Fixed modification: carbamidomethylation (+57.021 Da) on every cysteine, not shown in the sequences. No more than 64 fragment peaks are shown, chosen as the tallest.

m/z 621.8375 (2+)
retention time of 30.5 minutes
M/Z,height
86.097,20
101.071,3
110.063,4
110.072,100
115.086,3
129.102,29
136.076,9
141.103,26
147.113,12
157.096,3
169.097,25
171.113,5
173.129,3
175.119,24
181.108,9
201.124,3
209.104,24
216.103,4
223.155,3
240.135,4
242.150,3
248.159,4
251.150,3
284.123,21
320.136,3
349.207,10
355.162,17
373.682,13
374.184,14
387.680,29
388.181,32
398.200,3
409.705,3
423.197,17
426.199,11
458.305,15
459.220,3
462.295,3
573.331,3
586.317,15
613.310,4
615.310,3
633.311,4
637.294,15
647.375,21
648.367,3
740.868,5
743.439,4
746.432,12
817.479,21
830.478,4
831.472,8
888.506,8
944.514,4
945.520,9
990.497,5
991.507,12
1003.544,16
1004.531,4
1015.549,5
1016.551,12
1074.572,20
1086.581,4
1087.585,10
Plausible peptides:
* APADAAVGQLTTK	99%
Precursor error: -0.9 ppm; Bond coverage: 11 of 12; Protein match: Carnitine O-acetyltransferase (FRAAL1805, Q0RPS4); Position in protein: 236-248; Observed mass: 1241.660 Da; Order not shown by the fragments: G8-Q9
Interpreted peaks:
86.097	immonium L/I
101.071	immonium Q
129.102	y(1)-H2O
141.103	a(2)
147.113	y(1)
169.097	b(2)
240.135	b(3)
242.150	AAV internal
248.159	y(2)
284.123	PAD internal
349.207	y(3)
355.162	b(4)
398.200	a(5)
426.199	b(5)
462.295	y(4)
573.331	y(5)-NH3
586.317	y(12)²⁺
647.375	y(6)
746.432	y(7)
817.479	y(8)
888.506	y(9)
1003.544	y(10)
1074.572	y(11)

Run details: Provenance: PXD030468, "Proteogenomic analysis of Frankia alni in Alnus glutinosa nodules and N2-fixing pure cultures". Organism: Frankia alni. Pellets lysed in LDS buffer with bead-beating, short SDS-PAGE, single-band in-gel reduction, iodoacetamide alkylation and trypsin digestion. NanoLC C18 60 min gradient on a Q Exactive HF, Top20 data-dependent acquisition, spectral counting. Conditions of this sample: strain: ACN14a. The digestion used trypsin. MS instrument: Q Exactive HF.